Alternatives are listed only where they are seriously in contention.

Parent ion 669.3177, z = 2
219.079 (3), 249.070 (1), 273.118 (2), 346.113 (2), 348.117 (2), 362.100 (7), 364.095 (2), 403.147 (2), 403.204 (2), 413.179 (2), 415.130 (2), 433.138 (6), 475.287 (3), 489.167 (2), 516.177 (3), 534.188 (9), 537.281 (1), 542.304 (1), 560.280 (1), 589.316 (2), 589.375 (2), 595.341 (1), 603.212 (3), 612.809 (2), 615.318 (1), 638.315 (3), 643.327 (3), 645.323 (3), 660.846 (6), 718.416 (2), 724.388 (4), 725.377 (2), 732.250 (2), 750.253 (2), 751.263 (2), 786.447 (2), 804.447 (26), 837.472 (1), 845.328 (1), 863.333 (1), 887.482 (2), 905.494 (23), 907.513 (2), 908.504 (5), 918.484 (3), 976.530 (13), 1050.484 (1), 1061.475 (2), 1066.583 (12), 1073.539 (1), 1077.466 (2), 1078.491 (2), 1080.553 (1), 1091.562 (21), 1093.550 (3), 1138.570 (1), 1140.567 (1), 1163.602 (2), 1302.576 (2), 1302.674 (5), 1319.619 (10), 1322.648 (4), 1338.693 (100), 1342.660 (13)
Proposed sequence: DMDATSELK(hib)NK
Confidence in the match: 0.90
Other contenders: none in contention
PTMs: hydroxyisobutyrylation on K9; Theoretical neutral mass: 1336.6180 Da; Precursor mass error: +2.1 ppm; Intensity explained: 38%; Organism: Mus musculus; Precursor neutral mass: 1336.621 Da; Residues the ladder does not order: D1-M2, S6-E7, N10-K11
Peak assignments:
219.079 a2
362.100 b3
415.130 b4-H2O
433.138 b4
475.287 y3
516.177 b5-H2O
534.188 b5
537.281 y9-H2O++
603.212 b6-H2O
732.250 b7-H2O
750.253 b7
786.447 y6-H2O
804.447 y6
845.328 b8-H2O
863.333 b8
887.482 y7-H2O
905.494 y7
976.530 y8
1073.539 y9-H2O
1077.466 b9
1091.562 y9

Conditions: Species: Mus musculus. Experimental condition: material: kidney. Enzyme used for proteolysis: trypsin. The mass spectrometer was timsTOF Pro. The software merged each recognised isotope cluster into one peak at charge 1.